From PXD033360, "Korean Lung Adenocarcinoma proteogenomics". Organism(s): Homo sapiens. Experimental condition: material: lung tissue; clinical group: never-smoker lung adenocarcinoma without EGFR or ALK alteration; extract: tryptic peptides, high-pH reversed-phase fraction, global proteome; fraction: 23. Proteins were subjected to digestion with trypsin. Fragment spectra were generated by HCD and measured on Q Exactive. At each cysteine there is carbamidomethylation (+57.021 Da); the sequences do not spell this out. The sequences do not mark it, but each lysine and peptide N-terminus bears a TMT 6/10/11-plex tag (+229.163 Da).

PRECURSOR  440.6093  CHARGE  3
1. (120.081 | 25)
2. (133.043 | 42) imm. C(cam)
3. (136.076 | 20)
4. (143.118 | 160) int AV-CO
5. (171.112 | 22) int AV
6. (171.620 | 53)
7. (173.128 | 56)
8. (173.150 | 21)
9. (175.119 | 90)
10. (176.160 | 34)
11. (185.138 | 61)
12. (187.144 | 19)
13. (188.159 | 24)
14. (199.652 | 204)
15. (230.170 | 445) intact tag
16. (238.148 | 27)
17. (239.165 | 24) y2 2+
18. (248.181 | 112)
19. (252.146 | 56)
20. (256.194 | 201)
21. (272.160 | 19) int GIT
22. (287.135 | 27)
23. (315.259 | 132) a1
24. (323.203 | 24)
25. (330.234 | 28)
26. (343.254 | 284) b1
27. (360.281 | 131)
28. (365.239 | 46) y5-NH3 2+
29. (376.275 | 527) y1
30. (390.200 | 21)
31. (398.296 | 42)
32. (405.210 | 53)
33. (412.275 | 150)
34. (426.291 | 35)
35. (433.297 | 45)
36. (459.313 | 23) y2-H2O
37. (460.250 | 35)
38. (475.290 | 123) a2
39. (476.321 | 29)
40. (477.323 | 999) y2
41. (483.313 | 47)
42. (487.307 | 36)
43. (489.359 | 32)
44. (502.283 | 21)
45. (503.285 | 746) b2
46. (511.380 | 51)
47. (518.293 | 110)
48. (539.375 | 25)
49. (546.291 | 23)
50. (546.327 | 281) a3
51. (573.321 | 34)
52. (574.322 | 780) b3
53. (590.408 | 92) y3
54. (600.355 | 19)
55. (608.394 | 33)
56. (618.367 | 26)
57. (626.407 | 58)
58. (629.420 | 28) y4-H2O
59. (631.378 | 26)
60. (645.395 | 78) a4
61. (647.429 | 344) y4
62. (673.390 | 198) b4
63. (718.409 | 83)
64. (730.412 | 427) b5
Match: ICAVGITK
ID confidence: near certain
Also possible: -
PTMs: only the fixed ones
Formula: C53[13C]8H108N12[15N]2O15S
Share of listed intensity explained: 72%
Cleavages seen: 7 of 7
Neutral mass: 1318.806 Da